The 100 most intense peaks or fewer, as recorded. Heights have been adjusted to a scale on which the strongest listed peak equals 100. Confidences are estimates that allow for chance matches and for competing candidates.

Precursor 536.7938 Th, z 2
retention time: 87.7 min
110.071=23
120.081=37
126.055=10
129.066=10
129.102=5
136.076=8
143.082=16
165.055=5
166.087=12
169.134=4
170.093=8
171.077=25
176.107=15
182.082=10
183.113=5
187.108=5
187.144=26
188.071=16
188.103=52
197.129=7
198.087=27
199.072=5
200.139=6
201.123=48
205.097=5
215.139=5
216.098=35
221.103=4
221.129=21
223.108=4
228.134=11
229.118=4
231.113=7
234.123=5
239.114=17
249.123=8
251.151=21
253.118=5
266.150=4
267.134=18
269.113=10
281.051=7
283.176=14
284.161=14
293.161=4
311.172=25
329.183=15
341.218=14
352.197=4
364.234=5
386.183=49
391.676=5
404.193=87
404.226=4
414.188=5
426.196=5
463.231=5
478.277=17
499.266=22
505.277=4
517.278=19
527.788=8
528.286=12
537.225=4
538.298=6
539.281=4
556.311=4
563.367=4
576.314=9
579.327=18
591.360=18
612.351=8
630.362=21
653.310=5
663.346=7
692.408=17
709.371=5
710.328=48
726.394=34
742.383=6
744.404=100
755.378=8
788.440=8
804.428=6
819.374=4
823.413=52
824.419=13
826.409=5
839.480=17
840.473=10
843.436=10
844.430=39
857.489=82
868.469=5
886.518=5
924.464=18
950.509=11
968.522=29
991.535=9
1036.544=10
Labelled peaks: y1 +F = 166.087, y2 +T = 267.134, y3 +H = 404.193, y4 +I = 517.278, y5 +L = 630.362, y6 +N = 744.404, y7 +I = 857.489, b2 +NT = 216.098, b3 +I = 329.183, b5 +NL = 556.311, y2-H2O = 249.123, y3-H2O = 386.183, y4-H2O = 499.266, y5-H2O = 612.351, y6-H2O = 726.394, y7-H2O = 839.480, b2-H2O = 198.087, b2-NH3 = 199.072, b3-H2O = 311.172, b4-NH3 = 426.196, b5-NH3 = 539.281, b7-H2O = 788.440, a2 = 188.103, precursor-H2O²⁺ = 527.788, precursor-NH3²⁺ = 528.286, int. TI-CO = 187.144, int. TI-H2O = 197.129, int. IN-CO = 200.139, int. TI = 215.139, int. HT-H2O = 221.103, int. IN = 228.134, int. HT = 239.114, int. IH = 251.151, int. INL = 341.218, int. IHT = 352.197, int. LIH = 364.234, int. NLIH = 478.277, immonium H = 110.071, immonium F = 120.081
Candidate peptides:
  NTINLIHTF [0.99]
Molecular formula: C49H77N13O14
Calculated monoisotopic mass: 1071.5713 Da
Precursor mass error: +1.6 ppm
Share of listed intensity explained: 56%
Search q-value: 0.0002
Source protein: Actin-related protein 2/3 complex subunit 2 (ARPC2, O15144)
Location: 239-247
Protein's organism: Homo sapiens
Order not shown by the fragments: N1-T2

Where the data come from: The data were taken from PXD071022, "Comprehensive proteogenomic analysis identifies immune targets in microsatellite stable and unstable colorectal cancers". Species: Homo sapiens. No protease was used to prepare these peptides. Spectrometer: Orbitrap Ascend.